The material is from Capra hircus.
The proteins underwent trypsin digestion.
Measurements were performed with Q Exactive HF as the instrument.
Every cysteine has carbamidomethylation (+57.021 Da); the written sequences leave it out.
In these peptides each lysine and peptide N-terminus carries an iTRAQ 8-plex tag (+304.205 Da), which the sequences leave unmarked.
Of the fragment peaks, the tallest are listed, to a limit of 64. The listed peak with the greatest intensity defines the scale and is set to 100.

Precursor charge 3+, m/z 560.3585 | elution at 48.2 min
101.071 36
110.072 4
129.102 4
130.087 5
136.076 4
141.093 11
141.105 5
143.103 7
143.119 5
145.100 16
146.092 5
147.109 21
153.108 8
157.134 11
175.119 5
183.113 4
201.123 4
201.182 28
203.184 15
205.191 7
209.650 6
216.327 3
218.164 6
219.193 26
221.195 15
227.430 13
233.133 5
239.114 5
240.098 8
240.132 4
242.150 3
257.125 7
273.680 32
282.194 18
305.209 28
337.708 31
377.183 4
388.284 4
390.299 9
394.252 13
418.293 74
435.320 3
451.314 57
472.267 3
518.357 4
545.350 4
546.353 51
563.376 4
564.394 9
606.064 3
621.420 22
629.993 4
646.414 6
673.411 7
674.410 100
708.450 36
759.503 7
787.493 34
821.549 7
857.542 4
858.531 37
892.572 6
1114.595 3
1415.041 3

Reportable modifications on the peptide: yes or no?
No reportable modification.

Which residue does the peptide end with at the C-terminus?
K (lysine).

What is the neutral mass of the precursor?
1678.054 Da, found by subtracting 1.00728 from the m/z and multiplying the difference by 3.

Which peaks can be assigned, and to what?
101.071 is immonium Q, 183.113 is int IS-H2O, 201.123 is int IS, 242.150 is int QL, 305.209 is intact tag, 390.299 is a(1)+, 418.293 is b(1)+, 451.314 is y(1)+, 518.357 is a(2)+, 546.353 is b(2)+, 564.394 is y(2)+, 621.420 is y(3)+, 646.414 is a(3)+, 674.410 is b(3)+, 708.450 is y(4)+, 759.503 is a(4)+, 787.493 is b(4)+, 858.531 is b(5)+, 892.572 is y(6)+

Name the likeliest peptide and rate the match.
IQQLAISGLK [almost certain, 99%]